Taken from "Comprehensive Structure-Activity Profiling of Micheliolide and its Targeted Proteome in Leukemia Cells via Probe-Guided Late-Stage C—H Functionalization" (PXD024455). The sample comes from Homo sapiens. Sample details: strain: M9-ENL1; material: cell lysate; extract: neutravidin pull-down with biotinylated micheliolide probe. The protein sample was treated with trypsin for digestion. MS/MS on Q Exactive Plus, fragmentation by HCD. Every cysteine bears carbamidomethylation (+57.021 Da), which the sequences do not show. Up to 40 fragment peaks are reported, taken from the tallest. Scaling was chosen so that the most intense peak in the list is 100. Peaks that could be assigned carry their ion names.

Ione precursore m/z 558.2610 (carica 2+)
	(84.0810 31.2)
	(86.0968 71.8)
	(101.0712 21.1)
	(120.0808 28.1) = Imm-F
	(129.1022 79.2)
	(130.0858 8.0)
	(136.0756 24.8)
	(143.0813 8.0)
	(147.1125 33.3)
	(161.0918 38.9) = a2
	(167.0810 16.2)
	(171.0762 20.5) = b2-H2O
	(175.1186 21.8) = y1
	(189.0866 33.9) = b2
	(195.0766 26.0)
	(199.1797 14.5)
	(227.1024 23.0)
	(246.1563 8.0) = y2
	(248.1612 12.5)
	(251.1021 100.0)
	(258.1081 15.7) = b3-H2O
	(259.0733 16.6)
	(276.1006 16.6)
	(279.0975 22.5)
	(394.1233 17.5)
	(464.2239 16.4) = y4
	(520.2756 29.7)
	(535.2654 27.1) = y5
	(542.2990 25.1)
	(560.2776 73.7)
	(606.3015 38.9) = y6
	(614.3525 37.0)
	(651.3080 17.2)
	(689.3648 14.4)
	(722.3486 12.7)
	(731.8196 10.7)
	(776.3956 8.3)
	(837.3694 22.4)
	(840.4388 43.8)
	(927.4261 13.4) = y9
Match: TSSSFAAAM(+15.99)AR 0.99
PTMs: oxidation on M9
Molecular formula: C45H74N14O17S
Precursor mass error: -0.2 ppm
Cleavages seen: 6 of 10
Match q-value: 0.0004
Source protein: Multifunctional protein CAD (CAD, P27708)
Species: Homo sapiens
Residues whose order the peaks leave open: T1-S2, S3-F5, A8-M9